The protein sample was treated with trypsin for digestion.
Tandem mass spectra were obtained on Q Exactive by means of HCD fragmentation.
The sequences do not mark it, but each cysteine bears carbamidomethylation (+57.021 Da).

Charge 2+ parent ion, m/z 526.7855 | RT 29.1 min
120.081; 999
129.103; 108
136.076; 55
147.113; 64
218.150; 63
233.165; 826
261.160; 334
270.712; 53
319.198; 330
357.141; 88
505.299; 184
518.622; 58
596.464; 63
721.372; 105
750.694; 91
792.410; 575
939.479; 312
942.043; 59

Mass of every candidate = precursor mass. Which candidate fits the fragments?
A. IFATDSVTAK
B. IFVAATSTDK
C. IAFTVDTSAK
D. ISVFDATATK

Choose A, IFATDSVTAK. Ion matches (b and y): 8 for A, 4 for B, 4 for C and 3 for D.

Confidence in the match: 99%
Annotated peaks: 147.11 (y1+) | 218.15 (y2+) | 319.20 (y3+) | 505.30 (y5+) | 721.37 (y7+) | 792.41 (y8+) | 939.48 (y9+) | 261.16 (b2+) | 129.10 (y1-H2O+) | 233.17 (a2+) | 120.08 (imm(F))